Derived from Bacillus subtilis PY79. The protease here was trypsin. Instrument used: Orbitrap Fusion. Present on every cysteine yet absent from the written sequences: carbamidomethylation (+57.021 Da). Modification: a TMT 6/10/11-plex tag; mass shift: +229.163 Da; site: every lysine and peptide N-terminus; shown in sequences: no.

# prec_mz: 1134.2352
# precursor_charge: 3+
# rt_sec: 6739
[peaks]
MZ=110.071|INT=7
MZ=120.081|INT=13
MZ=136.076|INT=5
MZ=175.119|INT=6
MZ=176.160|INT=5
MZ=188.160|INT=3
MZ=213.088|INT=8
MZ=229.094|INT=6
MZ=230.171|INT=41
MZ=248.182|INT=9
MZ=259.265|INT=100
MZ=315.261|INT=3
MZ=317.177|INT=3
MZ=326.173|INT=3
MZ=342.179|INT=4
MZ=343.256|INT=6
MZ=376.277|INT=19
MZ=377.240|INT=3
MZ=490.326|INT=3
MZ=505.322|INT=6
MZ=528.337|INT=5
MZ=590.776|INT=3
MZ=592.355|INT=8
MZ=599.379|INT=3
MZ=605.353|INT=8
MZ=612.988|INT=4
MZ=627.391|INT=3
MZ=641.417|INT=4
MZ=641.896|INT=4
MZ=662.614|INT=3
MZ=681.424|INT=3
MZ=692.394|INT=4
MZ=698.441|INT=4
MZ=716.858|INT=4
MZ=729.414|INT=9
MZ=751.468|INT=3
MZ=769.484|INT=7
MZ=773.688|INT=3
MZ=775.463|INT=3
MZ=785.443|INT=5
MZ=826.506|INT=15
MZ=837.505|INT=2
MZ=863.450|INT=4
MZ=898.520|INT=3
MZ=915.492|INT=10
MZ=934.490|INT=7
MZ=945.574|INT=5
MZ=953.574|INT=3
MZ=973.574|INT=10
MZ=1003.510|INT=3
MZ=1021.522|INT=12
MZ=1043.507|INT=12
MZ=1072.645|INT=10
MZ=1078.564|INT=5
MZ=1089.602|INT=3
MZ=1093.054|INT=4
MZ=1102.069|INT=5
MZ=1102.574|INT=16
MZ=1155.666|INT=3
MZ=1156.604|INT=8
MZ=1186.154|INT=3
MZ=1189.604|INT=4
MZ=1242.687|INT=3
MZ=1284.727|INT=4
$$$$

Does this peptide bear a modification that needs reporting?
Yes, report oxidation on M13.

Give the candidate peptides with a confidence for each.
FIDSGNASPAFNM(+15.99)ALDEALLYWHSEK
How sure: 99%

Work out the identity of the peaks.
376.277 y1
505.322 y2
592.355 y3
729.414 y4
915.492 y5
1078.564 y6
377.240 b1
490.326 b2
605.353 b3
863.450 b6
934.490 b7
1021.522 b8
1189.604 b10
1003.510 b8-H2O
110.071 immonium H
120.081 immonium F
136.076 immonium Y
230.171 whole tag

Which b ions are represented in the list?
b1, b2, b3, b6, b7, b8 and b10.

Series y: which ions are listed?
y1, y2, y3, y4, y5 and y6.

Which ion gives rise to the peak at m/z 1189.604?
The m/z 1189.604 peak is b10, meaning the first 10 residues (FIDSGNASPA), charge 1+.